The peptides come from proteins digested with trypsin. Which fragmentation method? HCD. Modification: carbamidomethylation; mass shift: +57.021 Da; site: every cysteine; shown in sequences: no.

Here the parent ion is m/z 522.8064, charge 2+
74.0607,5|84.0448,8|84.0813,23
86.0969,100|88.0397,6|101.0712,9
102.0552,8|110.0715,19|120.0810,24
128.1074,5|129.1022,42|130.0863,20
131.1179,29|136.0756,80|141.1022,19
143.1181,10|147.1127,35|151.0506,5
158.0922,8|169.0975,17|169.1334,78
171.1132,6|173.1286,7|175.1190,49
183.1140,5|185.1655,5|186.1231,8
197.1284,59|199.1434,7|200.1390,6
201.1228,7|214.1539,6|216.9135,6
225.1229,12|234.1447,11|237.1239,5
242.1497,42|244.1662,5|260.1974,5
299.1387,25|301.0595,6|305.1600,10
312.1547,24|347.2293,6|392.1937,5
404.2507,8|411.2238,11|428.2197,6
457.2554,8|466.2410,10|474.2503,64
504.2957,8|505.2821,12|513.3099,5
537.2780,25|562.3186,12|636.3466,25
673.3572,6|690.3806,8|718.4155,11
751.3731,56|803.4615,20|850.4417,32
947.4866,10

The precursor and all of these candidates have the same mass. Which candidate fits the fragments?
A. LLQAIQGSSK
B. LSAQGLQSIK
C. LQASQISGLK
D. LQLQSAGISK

Candidate D, LQLQSAGISK.

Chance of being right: 0.99
Marked peaks: 84.0448 immonium Q-NH3, 84.0813 immonium K-NH3, 86.0969 immonium L/I, 101.0712 immonium Q, 129.1022 y1-H2O, 130.0863 y1-NH3, 147.1127 y1, 214.1539 a2, 225.1229 b2-NH3, 234.1447 y2, 242.1497 b2, 347.2293 y3, 404.2507 y4, 457.2554 y9-H2O++, 562.3186 y6, 673.3572 y7-NH3, 690.3806 y7, 803.4615 y8
Probably mixed in: VPVDVAYQR, charge 2, m/z 523.79; its peaks: 175.1190 y1, 197.1284 b2, 411.2238 b4, 466.2410 y3, 537.2780 y4, 636.3466 y5, 751.3731 y6, 850.4417 y7